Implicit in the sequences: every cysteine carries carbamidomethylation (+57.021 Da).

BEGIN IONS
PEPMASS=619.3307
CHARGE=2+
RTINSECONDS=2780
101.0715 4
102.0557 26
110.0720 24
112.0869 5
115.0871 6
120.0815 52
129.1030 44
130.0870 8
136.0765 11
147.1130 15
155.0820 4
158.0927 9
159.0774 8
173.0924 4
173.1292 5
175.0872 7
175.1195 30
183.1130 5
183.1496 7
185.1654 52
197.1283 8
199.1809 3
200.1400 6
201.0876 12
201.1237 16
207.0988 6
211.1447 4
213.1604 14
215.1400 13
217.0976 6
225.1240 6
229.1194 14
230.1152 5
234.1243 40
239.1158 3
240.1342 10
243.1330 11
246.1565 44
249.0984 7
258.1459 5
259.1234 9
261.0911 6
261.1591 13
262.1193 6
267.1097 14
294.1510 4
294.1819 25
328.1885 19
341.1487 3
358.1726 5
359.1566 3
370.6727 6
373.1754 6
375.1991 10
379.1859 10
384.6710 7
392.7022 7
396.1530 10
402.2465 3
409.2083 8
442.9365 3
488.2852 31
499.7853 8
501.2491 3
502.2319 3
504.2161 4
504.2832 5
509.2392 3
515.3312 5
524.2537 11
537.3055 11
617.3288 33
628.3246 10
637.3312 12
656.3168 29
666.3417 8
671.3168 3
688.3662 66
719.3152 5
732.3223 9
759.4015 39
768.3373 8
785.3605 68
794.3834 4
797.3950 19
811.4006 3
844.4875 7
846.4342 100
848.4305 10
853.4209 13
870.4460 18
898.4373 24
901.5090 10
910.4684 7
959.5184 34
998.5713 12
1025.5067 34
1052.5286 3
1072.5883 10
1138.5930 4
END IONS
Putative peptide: VLDLMEKDFK - 99%
PTMs: none | Mass error: +3.6 ppm | Bonds covered: 9 of 9 | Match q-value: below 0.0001 | Protein match: Phosphopentomutase (deoB, A0AAE6M909) | Residues: 262-271 | Neutral mass: 1236.647 Da
Annotation: {"Imm-E": 102.0557, "Imm-F": 120.0815, "y1-H2O": 129.1030, "y1-NH3": 130.0870, "y1": 147.1130, "a2": 185.1654, "b2": 213.1604, "y2": 294.1819, "b3": 328.1885, "y3": 409.2083, "y4": 537.3055, "y5": 666.3417, "y6": 797.3950, "y7": 910.4684, "y8": 1025.5067, "y9": 1138.5930}
Further peaks fit a co-eluting peptide: NFKEHELLSAAELEAR, charge 3, m/z 619.66; its peaks: y1 175.1195, y2 246.1565, b2 262.1193, y3 375.1991, y4 488.2852, y5 617.3288, b5 656.3168, y6 688.3662, y7 759.4015, b6 785.3605, y8 846.4342, y9 959.5184

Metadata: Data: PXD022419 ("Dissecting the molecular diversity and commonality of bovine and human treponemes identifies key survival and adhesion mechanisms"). Conditions of this sample: material: cell pellet. The enzyme used for digestion was trypsin. Instrument | Q Exactive.